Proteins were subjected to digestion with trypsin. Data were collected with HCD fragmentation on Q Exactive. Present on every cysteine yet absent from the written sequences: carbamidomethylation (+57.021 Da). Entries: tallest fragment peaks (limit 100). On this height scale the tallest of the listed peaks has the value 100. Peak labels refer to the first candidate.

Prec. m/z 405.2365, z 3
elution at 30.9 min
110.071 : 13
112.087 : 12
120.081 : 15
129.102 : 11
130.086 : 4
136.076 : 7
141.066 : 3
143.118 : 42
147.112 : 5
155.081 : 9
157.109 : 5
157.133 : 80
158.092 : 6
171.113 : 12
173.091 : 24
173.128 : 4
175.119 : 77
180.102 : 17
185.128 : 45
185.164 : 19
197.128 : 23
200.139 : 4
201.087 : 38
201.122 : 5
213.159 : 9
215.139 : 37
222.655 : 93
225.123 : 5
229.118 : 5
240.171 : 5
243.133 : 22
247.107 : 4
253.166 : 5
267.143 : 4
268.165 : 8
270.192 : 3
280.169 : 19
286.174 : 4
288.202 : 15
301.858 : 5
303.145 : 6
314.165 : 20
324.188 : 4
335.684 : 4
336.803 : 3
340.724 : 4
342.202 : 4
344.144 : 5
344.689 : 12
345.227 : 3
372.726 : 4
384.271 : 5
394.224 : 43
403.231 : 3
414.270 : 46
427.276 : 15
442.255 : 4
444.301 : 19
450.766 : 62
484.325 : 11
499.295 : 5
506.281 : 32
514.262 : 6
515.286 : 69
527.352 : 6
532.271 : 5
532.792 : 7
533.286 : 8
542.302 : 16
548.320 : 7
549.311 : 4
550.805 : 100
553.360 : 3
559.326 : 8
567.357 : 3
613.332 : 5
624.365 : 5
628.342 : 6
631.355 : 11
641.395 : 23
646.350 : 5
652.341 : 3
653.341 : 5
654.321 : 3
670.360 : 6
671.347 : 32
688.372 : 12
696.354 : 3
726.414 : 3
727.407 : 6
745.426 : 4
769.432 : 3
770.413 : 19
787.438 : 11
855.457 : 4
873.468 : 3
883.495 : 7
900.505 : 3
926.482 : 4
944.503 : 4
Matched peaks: R-NH3 immonium (112.087), y1-H2O (157.109), a2 (157.133), y1-NH3 (158.092), int(AE-CO) (173.091), y1 (175.119), b2 (185.128), int(LV-CO) (185.164), int(AE) (201.087), int(VE-CO) (201.122), int(LV) (213.159), int(EL-CO) (215.139), y3^2+ (222.655), int(EL-H2O) (225.123), int(VE) (229.118), int(EL) (243.133), int(IR) (270.192), y4^2+ (280.169), a3 (286.174), int(ELV-H2O) (324.188), y5-H2O^2+ (335.684), int(ELV) (342.202), int(VED) (344.144), y5^2+ (344.689), y6^2+ (394.224), y3-NH3 (427.276), y7-NH3^2+ (442.255), y3 (444.301), y7^2+ (450.766), y8-H2O^2+ (506.281), int(EDIR) (514.262), y8^2+ (515.286), y4-NH3 (542.302), y9^2+ (550.805), y4 (559.326), y5-H2O (670.360), y5-NH3 (671.347), y5 (688.372), y6-H2O (769.432), y6-NH3 (770.413), y6 (787.438)
Rank 1: LAELVEDIRR (0.99)
Mods: none
Molecular formula: C52H92N16O17
Error: +4.1 ppm
Explained intensity: 68%
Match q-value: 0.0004
Measured neutral mass: 1212.688 Da
Order not fixed by the main ion series: I8-R9